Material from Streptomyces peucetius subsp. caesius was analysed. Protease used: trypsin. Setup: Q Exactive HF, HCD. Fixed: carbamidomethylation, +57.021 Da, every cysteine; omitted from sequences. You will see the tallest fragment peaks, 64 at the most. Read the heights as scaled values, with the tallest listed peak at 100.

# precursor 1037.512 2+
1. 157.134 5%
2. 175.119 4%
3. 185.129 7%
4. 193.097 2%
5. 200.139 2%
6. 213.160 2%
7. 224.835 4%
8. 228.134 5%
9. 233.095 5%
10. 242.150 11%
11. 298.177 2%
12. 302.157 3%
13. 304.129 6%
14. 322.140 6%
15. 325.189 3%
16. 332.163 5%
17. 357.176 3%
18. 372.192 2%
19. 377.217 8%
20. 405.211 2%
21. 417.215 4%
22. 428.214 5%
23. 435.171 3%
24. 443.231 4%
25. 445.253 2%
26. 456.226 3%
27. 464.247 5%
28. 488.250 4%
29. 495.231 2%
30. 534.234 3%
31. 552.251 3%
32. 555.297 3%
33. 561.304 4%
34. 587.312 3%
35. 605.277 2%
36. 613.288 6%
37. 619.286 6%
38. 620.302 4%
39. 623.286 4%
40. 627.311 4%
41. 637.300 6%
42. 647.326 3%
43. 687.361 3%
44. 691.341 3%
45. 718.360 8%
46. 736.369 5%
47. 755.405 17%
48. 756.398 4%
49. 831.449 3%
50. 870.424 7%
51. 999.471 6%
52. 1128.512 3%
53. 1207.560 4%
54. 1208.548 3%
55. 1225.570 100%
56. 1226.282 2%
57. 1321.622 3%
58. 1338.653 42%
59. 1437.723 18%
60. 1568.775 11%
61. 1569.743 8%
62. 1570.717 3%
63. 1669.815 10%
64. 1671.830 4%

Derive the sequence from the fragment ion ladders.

Precursor m/z 1037.512 at 2+ works out to 2073.009 Da neutral mass.

y ladder (C-terminus first), start = water + proton (19.018):
y1 175.119: +156.101 = R
y3 377.217: +202.098 = tentatively T + T
y4 464.247: +87.030 = S
y5 627.311: +163.064 = Y
y6 755.405: +128.094 = K
y7 870.424: +115.019 = D
y8 999.471: +129.047 = E
y9 1128.512: +129.041 = E
y10 1225.570: +97.058 = P
y11 1338.653: +113.083 = L/I
y12 1437.723: +99.070 = V
y13 1568.775: +131.052 = M
y14 1669.815: +101.040 = T
Last y ion to MH+: 404.20 = a gap that this step does not resolve

In the b series, reading runs from the N-terminus and begins at a proton (1.007):
b2 185.129: +184.122 = tentatively A + L/I, order unknown
b3 242.150: +57.021 = G
b4 405.211: +163.061 = Y
b6 637.300: +232.089 = tentatively M + T, order unknown
b7 736.369: +99.069 = V

From these steps alone: {184.122}GYTMVLPEEDKYS{202.098}R. Read L as L or I.

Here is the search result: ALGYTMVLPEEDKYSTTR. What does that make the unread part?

AL weighs 184.121, for the gap of 184.122.
TT weighs 202.095, for the gap of 202.098.
Its calculated mass is 2073.009 Da, and the precursor gives 2073.009.

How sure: almost certain
Explained peaks: 1225.570: y_10, 1338.653: y_11, 1437.723: y_12, 755.405: y_6, 1568.775: y_13, 242.150: b_3, 1669.815: y_14, 377.217: y_3, 718.360: b_7-H2O, 185.129: b_2, 870.424: y_7, 613.288: y_10++, 304.129: int. GYT-H2O, 322.140: int. GYT, 619.286: b_6-H2O, 637.300: b_6, 999.471: y_8, 464.247: y_4, 157.134: a_2, 736.369: b_7, 332.163: int. TMV, 233.095: int. TM, 175.119: y_1, 1207.560: y_10-H2O, 488.250: b_5-H2O, 627.311: y_5, 1208.548: y_10-NH3, 1128.512: y_9, 1321.622: y_11-NH3, 831.449: b_8-H2O, 405.211: b_4, 495.231: int. YTMV, 213.160: int. VL